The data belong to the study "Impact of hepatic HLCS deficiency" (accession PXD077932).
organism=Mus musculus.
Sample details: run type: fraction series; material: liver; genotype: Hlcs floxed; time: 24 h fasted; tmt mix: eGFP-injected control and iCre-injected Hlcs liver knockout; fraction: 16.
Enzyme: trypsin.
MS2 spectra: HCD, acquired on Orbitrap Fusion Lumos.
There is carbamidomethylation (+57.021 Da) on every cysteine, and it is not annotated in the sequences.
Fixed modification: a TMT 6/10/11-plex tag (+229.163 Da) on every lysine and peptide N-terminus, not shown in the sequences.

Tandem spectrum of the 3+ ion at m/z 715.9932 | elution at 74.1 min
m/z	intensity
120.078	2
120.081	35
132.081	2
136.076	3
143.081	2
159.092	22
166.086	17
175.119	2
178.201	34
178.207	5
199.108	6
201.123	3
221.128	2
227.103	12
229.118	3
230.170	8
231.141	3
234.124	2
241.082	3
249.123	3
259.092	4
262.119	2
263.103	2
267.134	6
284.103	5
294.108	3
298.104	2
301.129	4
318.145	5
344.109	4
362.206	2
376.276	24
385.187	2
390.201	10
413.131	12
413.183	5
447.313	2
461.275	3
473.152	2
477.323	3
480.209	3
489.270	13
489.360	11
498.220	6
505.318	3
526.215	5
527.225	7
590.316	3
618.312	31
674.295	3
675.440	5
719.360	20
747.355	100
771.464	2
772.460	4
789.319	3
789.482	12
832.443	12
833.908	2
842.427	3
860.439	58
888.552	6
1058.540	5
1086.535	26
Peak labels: 166.086 = y1 | 267.134 = y2 | 498.220 = y5 | 390.201 = b1 | 489.270 = b2 | 618.312 = b3 | 747.355 = b4 | 860.439 = b5 | 1086.535 = b7 | 249.123 = y2-H2O | 480.209 = y5-H2O | 842.427 = b5-H2O | 362.206 = a1 | 461.275 = a2 | 590.316 = a3 | 719.360 = a4 | 832.443 = a5 | 1058.540 = a7 | 199.108 = internal PE-CO | 201.123 = internal VE-CO | 227.103 = internal PE | 229.118 = internal VE | 234.124 = internal NF-CO | 241.082 = internal EE-H2O | 259.092 = internal EE | 262.119 = internal NF | 263.103 = internal FD | 301.129 = internal WN | 413.183 = internal PEW | 527.225 = internal PEWN | 674.295 = internal PEWNF | 789.319 = internal PEWNFD | 120.081 = immonium F | 159.092 = immonium W | 230.170 = intact tag
Leading candidate: CVEELPEWNFDGSSTF (prob. 99%)
Modified residues: only the fixed ones; Calculated monoisotopic mass: 2144.9564 Da; Error: +0.6 ppm; Matched intensity: 72%; Backbone bonds with an ion: 9 of 15; Measured neutral mass: 2144.958 Da; Peptide ends: one end was not made by the enzyme; Order not fixed by the main ion series: P6-E7, W8-D11, G12-S14